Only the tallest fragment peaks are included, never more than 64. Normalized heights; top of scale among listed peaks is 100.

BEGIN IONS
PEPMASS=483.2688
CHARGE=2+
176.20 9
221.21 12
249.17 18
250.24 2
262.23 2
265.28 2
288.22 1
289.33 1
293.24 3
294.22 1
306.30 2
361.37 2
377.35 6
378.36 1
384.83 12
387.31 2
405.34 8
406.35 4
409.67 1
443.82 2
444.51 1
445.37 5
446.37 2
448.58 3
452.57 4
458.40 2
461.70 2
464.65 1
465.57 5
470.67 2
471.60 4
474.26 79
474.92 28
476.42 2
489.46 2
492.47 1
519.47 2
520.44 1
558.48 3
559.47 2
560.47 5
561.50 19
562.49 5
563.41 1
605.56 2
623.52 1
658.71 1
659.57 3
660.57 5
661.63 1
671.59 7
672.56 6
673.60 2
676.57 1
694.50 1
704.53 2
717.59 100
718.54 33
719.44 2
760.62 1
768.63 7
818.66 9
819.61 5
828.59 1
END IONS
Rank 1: FTGVSLVDK (0.99)
Chemical formula: C44H72N10O14; Calculated monoisotopic mass: 964.5229 Da; Precursor mass error: +0.1 ppm; Matched intensity: 48%; Bonds covered: 5 of 8; Order not fixed by the main ion series: S5-D8
Matched peaks: 221.21 a2, 249.17 b2, 306.30 b3, 377.35 a4, 405.34 b4, 561.50 y5, 562.49 y5 M+1, 660.57 y6, 661.63 y6 M+1, 717.59 y7, 718.54 y7 M+1, 818.66 y8, 819.61 b8

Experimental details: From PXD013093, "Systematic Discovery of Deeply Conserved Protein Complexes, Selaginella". The sample under study is from Selaginella moellendorffii. Conditions of this sample: run type: fraction series; material: green tissue; extract: native protein extract, size exclusion chromatography; fraction: SEC fraction 20. Enzyme: trypsin. Data were collected on Orbitrap Fusion Lumos. Fragment m/z values are accurate only to about 0.5.